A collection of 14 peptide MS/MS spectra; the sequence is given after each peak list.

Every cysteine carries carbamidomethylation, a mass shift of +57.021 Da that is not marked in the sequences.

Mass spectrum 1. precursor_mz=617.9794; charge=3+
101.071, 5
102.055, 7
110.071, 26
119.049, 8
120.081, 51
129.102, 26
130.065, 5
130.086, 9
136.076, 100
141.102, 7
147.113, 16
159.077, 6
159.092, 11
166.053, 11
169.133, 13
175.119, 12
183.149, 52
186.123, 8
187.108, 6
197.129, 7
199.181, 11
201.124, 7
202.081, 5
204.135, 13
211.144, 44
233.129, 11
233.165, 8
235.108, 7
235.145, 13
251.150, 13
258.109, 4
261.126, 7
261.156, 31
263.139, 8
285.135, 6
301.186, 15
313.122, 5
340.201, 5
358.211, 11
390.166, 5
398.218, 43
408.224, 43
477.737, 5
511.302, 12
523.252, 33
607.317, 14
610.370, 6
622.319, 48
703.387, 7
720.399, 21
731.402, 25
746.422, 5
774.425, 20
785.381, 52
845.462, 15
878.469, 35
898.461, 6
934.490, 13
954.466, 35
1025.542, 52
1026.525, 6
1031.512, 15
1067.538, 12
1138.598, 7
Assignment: IFHIVNDDLYVDFGGK (99%)
Marked peaks:
147.113 y1 +K
204.135 y2 +G
408.224 y4 +FG
523.252 y5 +D
622.319 y6 +V
785.381 y7 +Y
898.461 y8 +L
261.156 b2 +IF
398.218 b3 +H
511.302 b4 +I
610.370 b5 +V
954.466 b8 +NDD
477.737 b8²⁺
129.102 y1-H2O
130.086 y1-NH3
186.123 y2-H2O
187.108 y2-NH3
233.165 a2
235.145 YV-CO internal
251.150 HI internal
263.139 YV internal
285.135 FH internal
110.071 imm(H)
120.081 imm(F)
136.076 imm(Y)

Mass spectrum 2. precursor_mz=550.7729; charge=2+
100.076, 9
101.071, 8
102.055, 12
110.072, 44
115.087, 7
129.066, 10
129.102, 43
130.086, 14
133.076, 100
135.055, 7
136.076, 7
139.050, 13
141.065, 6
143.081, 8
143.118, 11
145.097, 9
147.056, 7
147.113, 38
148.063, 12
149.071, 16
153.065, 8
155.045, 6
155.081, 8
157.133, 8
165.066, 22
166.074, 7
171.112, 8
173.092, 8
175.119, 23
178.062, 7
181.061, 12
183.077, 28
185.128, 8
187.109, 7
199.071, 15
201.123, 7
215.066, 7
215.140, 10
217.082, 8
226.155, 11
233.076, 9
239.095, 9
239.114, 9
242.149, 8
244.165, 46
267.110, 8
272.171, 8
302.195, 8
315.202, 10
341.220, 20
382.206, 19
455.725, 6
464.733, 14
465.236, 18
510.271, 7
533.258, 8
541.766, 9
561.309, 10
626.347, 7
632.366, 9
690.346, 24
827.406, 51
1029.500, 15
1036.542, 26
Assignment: ATTHEVM[Oxidation]APK (98%)
Marked peaks:
147.113 y1 +K
244.165 y2 +P
315.202 y3 +A
561.309 y5 +VM[Oxidation]
690.346 y6 +E
827.406 y7 +H
464.733 y8²⁺ +T
1029.500 y9 +T
173.092 b2 +AT
129.102 y1-H2O
130.086 y1-NH3
226.155 y2-H2O
626.347 y6-CH4SO
455.725 y8-H2O²⁺
155.081 b2-H2O
145.097 a2
541.766 precursor-H2O²⁺
102.055 imm(E)
110.072 imm(H)

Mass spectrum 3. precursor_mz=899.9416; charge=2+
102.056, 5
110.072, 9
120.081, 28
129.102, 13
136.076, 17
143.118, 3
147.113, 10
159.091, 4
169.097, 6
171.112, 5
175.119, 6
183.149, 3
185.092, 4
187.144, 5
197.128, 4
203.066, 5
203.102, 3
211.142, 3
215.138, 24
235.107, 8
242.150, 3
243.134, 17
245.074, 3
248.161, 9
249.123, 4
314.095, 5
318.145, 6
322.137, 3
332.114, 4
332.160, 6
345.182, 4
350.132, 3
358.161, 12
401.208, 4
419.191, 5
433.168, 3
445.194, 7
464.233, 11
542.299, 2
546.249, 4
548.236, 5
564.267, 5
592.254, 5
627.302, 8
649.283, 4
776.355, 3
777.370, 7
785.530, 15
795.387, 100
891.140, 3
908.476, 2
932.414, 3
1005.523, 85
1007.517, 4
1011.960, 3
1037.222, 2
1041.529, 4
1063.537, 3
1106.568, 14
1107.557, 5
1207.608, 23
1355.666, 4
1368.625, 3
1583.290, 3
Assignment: LEDSFTTPIPAYSETK (99%)
Marked peaks:
147.113 y1 +K
248.161 y2 +T
464.233 y4 +SE
627.302 y5 +Y
795.387 y7 +PA
908.476 y8 +I
1005.523 y9 +P
1106.568 y10 +T
1207.608 y11 +T
243.134 b2 +LE
358.161 b3 +D
445.194 b4 +S
592.254 b5 +F
129.102 y1-H2O
777.370 y7-H2O
776.355 b7-H2O
215.138 a2
564.267 a5
169.097 PA internal
183.149 PI-CO internal
185.092 TT-H2O internal
203.066 DS internal
203.102 TT internal
211.142 PI internal
235.107 SF internal
249.123 FT internal
322.137 AYS internal
332.160 PAY internal
350.132 DSF internal
419.191 PAYS internal
542.299 PIPAY internal
548.236 PAYSE internal
649.283 PAYSET internal
102.056 imm(E)
120.081 imm(F)
136.076 imm(Y)

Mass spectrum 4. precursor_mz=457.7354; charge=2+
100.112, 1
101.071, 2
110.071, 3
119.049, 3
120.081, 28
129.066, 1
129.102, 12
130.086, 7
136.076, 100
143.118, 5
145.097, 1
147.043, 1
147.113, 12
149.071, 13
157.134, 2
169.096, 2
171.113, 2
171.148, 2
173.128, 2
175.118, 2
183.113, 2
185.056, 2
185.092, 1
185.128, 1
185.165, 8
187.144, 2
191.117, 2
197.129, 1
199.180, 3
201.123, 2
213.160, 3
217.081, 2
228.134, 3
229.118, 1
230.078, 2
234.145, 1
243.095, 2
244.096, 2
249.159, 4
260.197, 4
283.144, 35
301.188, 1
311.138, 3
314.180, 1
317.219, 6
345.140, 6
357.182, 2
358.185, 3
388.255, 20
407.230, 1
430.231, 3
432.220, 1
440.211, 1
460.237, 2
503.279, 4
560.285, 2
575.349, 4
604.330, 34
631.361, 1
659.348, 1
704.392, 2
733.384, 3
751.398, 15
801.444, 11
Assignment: YFTDAGLK (99%)
Marked peaks:
147.113 y1 +K
260.197 y2 +L
317.219 y3 +G
388.255 y4 +A
503.279 y5 +D
604.330 y6 +T
751.398 y7 +F
311.138 b2 +YF
129.102 y1-H2O
130.086 y1-NH3
733.384 y7-H2O
283.144 a2
101.071 AG-CO internal
129.066 AG internal
143.118 GL-CO internal
171.113 GL internal
217.081 TD internal
345.140 TDAG internal
120.081 imm(F)
136.076 imm(Y)

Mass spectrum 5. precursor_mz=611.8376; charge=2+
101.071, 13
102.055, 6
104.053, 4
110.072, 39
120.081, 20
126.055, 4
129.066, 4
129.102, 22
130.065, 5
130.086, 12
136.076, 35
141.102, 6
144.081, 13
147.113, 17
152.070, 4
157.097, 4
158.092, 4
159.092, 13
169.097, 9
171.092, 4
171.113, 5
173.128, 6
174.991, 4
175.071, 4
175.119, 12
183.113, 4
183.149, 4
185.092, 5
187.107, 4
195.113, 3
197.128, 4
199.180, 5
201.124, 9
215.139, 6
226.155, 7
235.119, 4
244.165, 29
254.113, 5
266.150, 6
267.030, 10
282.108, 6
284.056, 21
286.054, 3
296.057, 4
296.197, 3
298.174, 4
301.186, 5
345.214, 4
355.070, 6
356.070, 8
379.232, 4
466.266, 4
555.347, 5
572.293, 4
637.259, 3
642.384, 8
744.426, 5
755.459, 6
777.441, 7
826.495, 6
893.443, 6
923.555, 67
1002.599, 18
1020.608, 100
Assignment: DSPPAISPLTPK (99%)
Marked peaks:
147.113 y1 +K
244.165 y2 +P
345.214 y3 +T
555.347 y5 +PL
642.384 y6 +S
755.459 y7 +I
826.495 y8 +A
923.555 y9 +P
1020.608 y10 +P
129.102 y1-H2O
130.086 y1-NH3
226.155 y2-H2O
1002.599 y10-H2O
282.108 b3-H2O
175.071 a2
141.102 PA-CO internal
157.097 SP-CO internal
169.097 PA internal
173.128 IS-CO internal
183.113 IS-H2O internal
185.092 SP internal
195.113 PP internal
197.128 LT-H2O internal
201.124 IS internal
215.139 LT internal
266.150 PPA internal
298.174 ISP internal
379.232 PPAI internal
466.266 PPAIS internal

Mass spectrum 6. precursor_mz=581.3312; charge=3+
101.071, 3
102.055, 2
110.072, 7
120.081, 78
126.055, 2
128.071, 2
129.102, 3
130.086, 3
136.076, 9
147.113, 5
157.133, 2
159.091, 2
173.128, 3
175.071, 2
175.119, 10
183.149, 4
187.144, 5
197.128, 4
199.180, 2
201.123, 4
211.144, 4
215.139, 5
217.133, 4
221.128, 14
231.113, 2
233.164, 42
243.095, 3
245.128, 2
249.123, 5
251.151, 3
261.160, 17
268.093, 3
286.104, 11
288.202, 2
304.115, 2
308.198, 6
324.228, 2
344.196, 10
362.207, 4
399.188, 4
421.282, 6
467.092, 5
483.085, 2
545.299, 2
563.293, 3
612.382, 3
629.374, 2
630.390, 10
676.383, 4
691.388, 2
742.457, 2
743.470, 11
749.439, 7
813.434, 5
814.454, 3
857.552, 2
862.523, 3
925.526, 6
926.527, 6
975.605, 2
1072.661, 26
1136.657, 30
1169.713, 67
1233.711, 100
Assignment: FLTFPPILHLQLM[Oxidation]R (98%)
Marked peaks:
175.119 y1 +R
563.293 y4 +QLM[Oxidation]
676.383 y5 +L
813.434 y6 +H
926.527 y7 +L
1136.657 y9 +PI
1233.711 y10 +P
261.160 b2 +FL
362.207 b3 +T
612.382 y5-CH4SO
749.439 y6-CH4SO
862.523 y7-CH4SO
975.605 y8-CH4SO
1072.661 y9-CH4SO
1169.713 y10-CH4SO
344.196 b3-H2O
233.164 a2
183.149 PI-CO internal
187.144 LT-CO internal
197.128 LT-H2O internal
211.144 PI internal
215.139 LT internal
217.133 FP-CO internal
221.128 TF-CO internal
231.113 TF-H2O internal
245.128 FP internal
249.123 TF internal
251.151 LH internal
308.198 PPI internal
324.228 PIL internal
421.282 PPIL internal
101.071 imm(Q)
110.072 imm(H)
120.081 imm(F)

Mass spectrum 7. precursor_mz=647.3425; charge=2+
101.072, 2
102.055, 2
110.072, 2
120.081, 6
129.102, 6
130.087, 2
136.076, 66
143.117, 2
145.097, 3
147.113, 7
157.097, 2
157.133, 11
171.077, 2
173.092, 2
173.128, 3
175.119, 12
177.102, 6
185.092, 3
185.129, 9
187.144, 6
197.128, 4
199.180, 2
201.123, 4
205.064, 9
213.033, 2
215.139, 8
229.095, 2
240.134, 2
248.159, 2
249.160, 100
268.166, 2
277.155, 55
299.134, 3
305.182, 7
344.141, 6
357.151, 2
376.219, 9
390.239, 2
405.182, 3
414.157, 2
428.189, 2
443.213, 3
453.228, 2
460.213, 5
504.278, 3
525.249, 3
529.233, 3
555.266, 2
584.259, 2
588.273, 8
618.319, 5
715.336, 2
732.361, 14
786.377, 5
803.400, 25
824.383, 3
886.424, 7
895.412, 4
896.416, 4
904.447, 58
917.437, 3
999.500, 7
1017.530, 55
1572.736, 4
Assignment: YIITANNQAGTK (99%)
Marked peaks:
147.113 y1 +K
248.159 y2 +T
305.182 y3 +G
376.219 y4 +A
504.278 y5 +Q
618.319 y6 +N
732.361 y7 +N
803.400 y8 +A
904.447 y9 +T
1017.530 y10 +I
277.155 b2 +YI
390.239 b3 +I
129.102 y1-H2O
130.087 y1-NH3
715.336 y7-NH3
786.377 y8-NH3
249.160 a2
145.097 TA-CO internal
173.092 TA internal
187.144 IT-CO internal
197.128 IT-H2O internal
215.139 IT internal
229.095 NN internal
357.151 NNQ internal
428.189 ANNQ internal
101.072 imm(Q)
136.076 imm(Y)

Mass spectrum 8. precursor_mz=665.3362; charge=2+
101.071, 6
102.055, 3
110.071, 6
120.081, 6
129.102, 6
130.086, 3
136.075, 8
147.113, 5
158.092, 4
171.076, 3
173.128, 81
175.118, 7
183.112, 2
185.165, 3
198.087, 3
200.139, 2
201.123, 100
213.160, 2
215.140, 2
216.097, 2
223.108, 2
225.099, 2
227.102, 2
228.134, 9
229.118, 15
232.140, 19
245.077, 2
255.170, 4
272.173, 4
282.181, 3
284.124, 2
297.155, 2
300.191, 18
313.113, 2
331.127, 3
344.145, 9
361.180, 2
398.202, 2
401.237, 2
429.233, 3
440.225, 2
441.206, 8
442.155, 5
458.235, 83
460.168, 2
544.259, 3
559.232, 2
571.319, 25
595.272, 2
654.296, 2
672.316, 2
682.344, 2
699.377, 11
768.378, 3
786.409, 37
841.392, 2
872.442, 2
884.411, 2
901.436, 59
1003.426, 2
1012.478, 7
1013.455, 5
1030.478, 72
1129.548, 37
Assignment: SLVEDSQLPEGR (99%)
Marked peaks:
175.118 y1 +R
232.140 y2 +G
361.180 y3 +E
458.235 y4 +P
571.319 y5 +L
699.377 y6 +Q
786.409 y7 +S
901.436 y8 +D
1030.478 y9 +E
1129.548 y10 +V
201.123 b2 +SL
300.191 b3 +V
429.233 b4 +E
544.259 b5 +D
872.442 b8 +SQL
158.092 y1-NH3
440.225 y4-H2O
441.206 y4-NH3
884.411 y8-NH3
1013.455 y9-NH3
183.112 b2-H2O
282.181 b3-H2O
173.128 a2
401.237 a4
185.165 LV-CO internal
198.087 SQ-H2O internal
213.160 LV internal
216.097 SQ internal
227.102 PE internal
229.118 VE internal
245.077 ED internal
284.124 PEG internal
313.113 DSQ-H2O internal
331.127 DSQ internal
344.145 VED internal
460.168 EDSQ internal
101.071 imm(Q)
102.055 imm(E)

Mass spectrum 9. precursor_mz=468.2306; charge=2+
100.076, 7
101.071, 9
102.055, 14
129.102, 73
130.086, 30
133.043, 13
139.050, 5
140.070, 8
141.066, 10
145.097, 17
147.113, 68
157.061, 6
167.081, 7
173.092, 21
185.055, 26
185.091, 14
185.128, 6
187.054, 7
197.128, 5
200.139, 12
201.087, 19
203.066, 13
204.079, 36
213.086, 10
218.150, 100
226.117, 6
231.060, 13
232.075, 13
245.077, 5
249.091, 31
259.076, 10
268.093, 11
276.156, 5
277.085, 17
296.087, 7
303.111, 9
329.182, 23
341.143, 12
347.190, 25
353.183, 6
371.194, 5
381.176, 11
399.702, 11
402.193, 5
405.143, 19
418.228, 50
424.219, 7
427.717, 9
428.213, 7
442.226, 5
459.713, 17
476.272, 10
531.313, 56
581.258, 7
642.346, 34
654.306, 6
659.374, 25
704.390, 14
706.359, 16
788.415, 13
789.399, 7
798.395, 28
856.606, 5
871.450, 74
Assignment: M[Oxidation]EQLAEAK (99%)
Marked peaks:
147.113 y1 +K
218.150 y2 +A
347.190 y3 +E
418.228 y4 +A
531.313 y5 +L
659.374 y6 +Q
788.415 y7 +E
277.085 b2 +M[Oxidation]E
405.143 b3 +Q
129.102 y1-H2O
130.086 y1-NH3
200.139 y2-H2O
329.182 y3-H2O
642.346 y6-NH3
213.086 b2-CH4SO
259.076 b2-H2O
341.143 b3-CH4SO
654.306 b6-CH4SO
249.091 a2
459.713 precursor-NH3²⁺
173.092 AE-CO internal
185.128 LA internal
201.087 AE internal
353.183 EQL-H2O internal
371.194 EQL internal
442.226 EQLA internal
101.071 imm(Q)
102.055 imm(E)

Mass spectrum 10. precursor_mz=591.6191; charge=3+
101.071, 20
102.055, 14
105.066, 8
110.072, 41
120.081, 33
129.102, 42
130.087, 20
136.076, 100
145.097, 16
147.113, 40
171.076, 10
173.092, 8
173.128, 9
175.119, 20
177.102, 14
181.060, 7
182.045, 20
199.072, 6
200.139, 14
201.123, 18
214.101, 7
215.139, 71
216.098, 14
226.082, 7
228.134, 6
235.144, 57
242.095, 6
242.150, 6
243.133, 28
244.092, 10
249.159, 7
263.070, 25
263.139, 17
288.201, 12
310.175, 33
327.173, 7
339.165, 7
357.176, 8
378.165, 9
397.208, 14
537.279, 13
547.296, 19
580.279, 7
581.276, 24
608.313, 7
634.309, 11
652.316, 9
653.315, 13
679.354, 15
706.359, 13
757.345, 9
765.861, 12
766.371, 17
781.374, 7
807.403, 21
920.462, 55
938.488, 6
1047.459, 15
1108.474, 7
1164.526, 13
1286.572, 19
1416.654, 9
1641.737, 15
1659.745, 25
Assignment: IENLQQHENEDIYK (99%)
Marked peaks:
147.113 y1 +K
310.175 y2 +Y
781.374 y6
765.861 y12²⁺
1659.745 y13 +E
243.133 b2 +IE
357.176 b3 +N
129.102 y1-H2O
130.087 y1-NH3
1286.572 y10-NH3
757.345 y12-NH3²⁺
1641.737 y13-H2O
339.165 b3-H2O
215.139 a2
101.071 imm(Q)
102.055 imm(E)
110.072 imm(H)
136.076 imm(Y)

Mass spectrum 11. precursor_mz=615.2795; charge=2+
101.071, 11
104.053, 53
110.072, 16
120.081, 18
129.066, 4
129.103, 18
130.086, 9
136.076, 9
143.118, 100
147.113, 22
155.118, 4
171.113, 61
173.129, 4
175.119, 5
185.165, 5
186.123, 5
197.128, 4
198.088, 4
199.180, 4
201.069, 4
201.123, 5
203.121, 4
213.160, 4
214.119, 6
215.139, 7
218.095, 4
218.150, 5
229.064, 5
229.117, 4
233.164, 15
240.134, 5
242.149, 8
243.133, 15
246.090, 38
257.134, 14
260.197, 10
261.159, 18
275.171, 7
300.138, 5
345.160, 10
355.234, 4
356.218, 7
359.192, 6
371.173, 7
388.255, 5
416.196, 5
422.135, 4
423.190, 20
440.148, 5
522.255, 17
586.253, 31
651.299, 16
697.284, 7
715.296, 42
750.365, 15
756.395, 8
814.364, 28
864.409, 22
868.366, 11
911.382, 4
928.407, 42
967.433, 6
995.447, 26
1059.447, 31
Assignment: AVMNVEYM[Oxidation]EK (99%)
Marked peaks:
147.113 y1 +K
423.190 y3 +M[Oxidation]E
586.253 y4 +Y
715.296 y5 +E
814.364 y6 +V
928.407 y7 +N
1059.447 y8 +M
171.113 b2 +AV
416.196 b4 +MN
129.103 y1-H2O
130.086 y1-NH3
359.192 y3-CH4SO
522.255 y4-CH4SO
651.299 y5-CH4SO
697.284 y5-H2O
750.365 y6-CH4SO
864.409 y7-CH4SO
911.382 y7-NH3
995.447 y8-CH4SO
143.118 a2
186.123 NV-CO internal
201.123 VE-CO internal
214.119 NV internal
218.095 MN-CO internal
229.117 VE internal
246.090 MN internal
345.160 VMN internal
422.135 EYM[Oxidation]-H2O internal
440.148 EYM[Oxidation] internal
104.053 imm(M)
136.076 imm(Y)

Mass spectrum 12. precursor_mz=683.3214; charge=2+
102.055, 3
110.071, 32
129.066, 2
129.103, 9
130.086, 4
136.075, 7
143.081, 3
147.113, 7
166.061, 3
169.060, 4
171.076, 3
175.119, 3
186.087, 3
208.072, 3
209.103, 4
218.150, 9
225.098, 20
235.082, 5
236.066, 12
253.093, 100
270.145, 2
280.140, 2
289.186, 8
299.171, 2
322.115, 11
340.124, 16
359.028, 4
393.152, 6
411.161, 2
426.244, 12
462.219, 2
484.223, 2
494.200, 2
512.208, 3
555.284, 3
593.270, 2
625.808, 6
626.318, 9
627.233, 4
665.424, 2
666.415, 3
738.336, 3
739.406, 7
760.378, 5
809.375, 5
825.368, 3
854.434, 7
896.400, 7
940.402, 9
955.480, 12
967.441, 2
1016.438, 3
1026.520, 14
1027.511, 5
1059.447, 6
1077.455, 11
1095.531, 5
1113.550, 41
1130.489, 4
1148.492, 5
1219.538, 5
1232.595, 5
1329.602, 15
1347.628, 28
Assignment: DHSATDLAEHAAK (99%)
Marked peaks:
147.113 y1 +K
218.150 y2 +A
289.186 y3 +A
426.244 y4 +H
555.284 y5 +E
626.318 y6 +A
739.406 y7 +L
854.434 y8 +D
955.480 y9 +T
1026.520 y10 +A
1113.550 y11 +S
625.808 y12²⁺ +H
253.093 b2 +DH
340.124 b3 +S
411.161 b4 +A
512.208 b5 +T
627.233 b6 +D
940.402 b9 +LAE
1077.455 b10 +H
1148.492 b11 +A
1219.538 b12 +A
129.103 y1-H2O
130.086 y1-NH3
1095.531 y11-H2O
1232.595 y12-H2O
235.082 b2-H2O
322.115 b3-H2O
393.152 b4-H2O
494.200 b5-H2O
1059.447 b10-H2O
1130.489 b11-H2O
225.098 a2
143.081 AA internal
209.103 HA internal
280.140 HAA internal
102.055 imm(E)
110.071 imm(H)

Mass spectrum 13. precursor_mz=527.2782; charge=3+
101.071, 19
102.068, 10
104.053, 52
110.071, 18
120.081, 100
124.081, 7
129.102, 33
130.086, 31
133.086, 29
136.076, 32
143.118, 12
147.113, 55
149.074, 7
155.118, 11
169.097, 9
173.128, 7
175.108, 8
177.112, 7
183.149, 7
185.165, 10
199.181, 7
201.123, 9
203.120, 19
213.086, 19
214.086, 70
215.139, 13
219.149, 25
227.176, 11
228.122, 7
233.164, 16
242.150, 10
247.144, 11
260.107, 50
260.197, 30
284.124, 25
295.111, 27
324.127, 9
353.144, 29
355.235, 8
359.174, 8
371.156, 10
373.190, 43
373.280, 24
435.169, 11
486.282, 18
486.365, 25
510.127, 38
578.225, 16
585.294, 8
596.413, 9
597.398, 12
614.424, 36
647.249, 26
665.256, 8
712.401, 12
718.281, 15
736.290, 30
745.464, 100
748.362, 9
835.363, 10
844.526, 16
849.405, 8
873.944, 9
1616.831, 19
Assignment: FM[Oxidation]PDASAVMQLLLK (99%)
Marked peaks:
147.113 y1 +K
260.197 y2 +L
373.280 y3 +L
486.365 y4 +L
614.424 y5 +Q
745.464 y6 +M
844.526 y7 +V
295.111 b2 +FM[Oxidation]
578.225 b5 +PDA
665.256 b6 +S
736.290 b7 +A
835.363 b8 +V
129.102 y1-H2O
130.086 y1-NH3
597.398 y5-NH3
647.249 b6-H2O
718.281 b7-H2O
199.181 LL-CO internal
213.086 PD internal
227.176 LL internal
242.150 QL internal
260.107 MQ internal
284.124 PDA internal
355.235 QLL internal
359.174 VMQ internal
371.156 PDAS internal
373.190 MQL internal
101.071 imm(Q)
104.053 imm(M)
120.081 imm(F)

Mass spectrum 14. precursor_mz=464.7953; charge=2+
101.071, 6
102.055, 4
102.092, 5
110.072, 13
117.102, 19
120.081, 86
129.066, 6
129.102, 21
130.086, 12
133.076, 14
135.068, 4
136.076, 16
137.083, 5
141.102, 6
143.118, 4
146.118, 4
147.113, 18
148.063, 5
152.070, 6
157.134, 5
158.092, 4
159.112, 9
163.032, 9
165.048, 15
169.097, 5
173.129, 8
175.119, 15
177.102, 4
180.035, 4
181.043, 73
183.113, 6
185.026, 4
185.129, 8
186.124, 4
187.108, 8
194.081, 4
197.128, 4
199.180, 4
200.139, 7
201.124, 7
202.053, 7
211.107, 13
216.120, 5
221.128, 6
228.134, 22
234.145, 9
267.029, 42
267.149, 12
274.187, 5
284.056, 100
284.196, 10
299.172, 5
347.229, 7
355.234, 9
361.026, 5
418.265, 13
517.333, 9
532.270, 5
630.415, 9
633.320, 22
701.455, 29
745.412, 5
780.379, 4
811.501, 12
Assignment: VQALVALSK (99%)
Marked peaks:
147.113 y1 +K
234.145 y2 +S
347.229 y3 +L
418.265 y4 +A
517.333 y5 +V
630.415 y6 +L
701.455 y7 +A
228.134 b2 +VQ
299.172 b3 +A
129.102 y1-H2O
130.086 y1-NH3
201.124 y4-NH3²⁺
811.501 y8-H2O
211.107 b2-NH3
200.139 a2
284.196 ALV internal
355.234 ALVA internal
101.071 imm(Q)

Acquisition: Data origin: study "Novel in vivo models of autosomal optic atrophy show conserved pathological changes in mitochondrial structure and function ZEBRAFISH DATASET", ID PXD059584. Sample: Danio rerio. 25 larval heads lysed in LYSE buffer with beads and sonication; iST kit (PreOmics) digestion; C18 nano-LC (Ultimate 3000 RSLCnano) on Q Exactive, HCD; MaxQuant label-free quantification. Digestion was done with trypsin. Which instrument? Q Exactive. Peaks come from MaxQuant's processed lists, in which most multiply charged fragments are given as 1+.